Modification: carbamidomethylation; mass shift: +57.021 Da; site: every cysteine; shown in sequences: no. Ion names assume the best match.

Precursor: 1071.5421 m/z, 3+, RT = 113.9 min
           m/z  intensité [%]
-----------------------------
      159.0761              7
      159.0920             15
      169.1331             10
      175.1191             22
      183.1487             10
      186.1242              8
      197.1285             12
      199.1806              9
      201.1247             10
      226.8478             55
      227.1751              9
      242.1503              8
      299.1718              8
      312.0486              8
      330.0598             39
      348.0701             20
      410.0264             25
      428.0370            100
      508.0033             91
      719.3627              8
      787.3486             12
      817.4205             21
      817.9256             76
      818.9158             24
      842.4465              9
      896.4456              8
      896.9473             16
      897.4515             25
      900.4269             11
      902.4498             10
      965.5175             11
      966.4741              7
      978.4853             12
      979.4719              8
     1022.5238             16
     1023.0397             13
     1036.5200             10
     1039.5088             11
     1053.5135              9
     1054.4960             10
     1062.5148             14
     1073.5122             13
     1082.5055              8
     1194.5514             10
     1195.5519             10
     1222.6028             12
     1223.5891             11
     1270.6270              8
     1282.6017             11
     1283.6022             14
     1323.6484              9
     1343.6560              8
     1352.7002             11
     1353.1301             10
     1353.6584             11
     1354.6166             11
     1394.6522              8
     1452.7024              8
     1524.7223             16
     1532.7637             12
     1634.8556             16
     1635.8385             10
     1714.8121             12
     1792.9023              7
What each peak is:
* 175.12 = y(1) +R
* 719.36 = y(6)
* 965.52 = y(8) +FV
* 1222.60 = y(11) +GEA
* 1323.65 = y(12) +T
* 1524.72 = y(15) +GGS
* 1036.52 = y(20)^2
Candidates:
  LVQFNIQQGIDGLYVGGSTGEAFVQSLSER	low

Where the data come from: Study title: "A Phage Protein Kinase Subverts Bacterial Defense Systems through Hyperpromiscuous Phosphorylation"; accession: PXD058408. This sample is of Escherichia coli origin. The proteins underwent trypsin digestion. The data were collected using HCD fragmentation.